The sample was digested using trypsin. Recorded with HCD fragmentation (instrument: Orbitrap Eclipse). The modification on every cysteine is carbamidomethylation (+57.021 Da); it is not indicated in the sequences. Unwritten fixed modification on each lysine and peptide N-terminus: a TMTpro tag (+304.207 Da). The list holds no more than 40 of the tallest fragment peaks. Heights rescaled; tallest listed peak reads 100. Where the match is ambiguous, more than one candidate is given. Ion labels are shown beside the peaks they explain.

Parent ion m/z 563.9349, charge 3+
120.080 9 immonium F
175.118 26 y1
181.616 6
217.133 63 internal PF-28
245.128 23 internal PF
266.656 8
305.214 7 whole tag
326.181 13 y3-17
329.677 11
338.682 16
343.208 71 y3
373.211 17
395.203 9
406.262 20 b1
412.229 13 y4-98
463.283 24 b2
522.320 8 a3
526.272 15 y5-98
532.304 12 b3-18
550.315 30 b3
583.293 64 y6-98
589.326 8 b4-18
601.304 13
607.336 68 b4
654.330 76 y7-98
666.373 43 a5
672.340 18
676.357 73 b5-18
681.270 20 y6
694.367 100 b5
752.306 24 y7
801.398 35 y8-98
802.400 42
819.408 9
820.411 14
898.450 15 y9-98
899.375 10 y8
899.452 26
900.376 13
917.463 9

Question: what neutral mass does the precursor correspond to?
1688.783 Da = 3 × (m/z − 1.00728).

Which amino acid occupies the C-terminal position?
Arginine, i.e. R.

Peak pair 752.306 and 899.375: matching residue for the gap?
The gap comes to 147.069. The residue that fits is phenylalanine (F), residue mass 147.068.

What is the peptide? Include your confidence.
1. TGSGSPFAGNS[Phospho]PAR (prob. 0.99)

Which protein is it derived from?
Zinc finger CCCH domain-containing protein 4 (ZC3H4, Q9UPT8), residues 1265 to 1278.

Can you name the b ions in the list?
b1, b2, b3, b4 and b5.